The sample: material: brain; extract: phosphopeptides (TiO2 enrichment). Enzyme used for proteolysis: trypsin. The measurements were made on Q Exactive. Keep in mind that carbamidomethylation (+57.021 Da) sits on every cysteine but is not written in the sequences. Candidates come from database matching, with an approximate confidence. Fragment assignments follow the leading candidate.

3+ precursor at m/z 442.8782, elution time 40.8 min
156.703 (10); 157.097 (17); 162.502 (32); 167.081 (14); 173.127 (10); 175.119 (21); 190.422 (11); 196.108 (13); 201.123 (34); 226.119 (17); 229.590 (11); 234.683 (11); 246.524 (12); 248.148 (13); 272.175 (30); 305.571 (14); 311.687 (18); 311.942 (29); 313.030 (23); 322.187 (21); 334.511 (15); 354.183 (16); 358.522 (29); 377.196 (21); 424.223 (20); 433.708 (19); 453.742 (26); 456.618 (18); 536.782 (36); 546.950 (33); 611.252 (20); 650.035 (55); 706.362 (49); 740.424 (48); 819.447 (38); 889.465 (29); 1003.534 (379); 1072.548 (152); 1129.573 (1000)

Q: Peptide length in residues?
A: Its length is 11 residues.

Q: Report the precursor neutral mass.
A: 1325.613 Da, where the mass equals 3 times (m/z − 1.00728).

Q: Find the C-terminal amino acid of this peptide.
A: Arginine, written R.

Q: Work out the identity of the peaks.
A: 175.119: y1, 706.362: y5, 819.447: y6, 453.742: y7++, 1003.534: y8, 157.097: b2, 1072.548: y9-H3PO4, 536.782: y9-H3PO4++, 1129.573: y10-H3PO4, 226.119: b3-H3PO4, 173.127: int. SL-CO, 201.123: int. SL

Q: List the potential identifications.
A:
  VGS(+79.97)PSLPDRYR (confident)

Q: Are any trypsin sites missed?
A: 1 missed: after R9.

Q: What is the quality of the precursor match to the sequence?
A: Error -0.1 ppm vs. calculated m/z 442.8782.

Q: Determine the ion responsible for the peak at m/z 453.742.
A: m/z: 453.742 | Ion: y7++ | Description: the last 7 residues (SLPDRYR), charge 2+

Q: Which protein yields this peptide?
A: Dedicator of cytokinesis protein 3-like isoform X1 (LOC113065108, A0A6P6M871, Carassius auratus), residues 1802 to 1812 (shared; other genes: 1).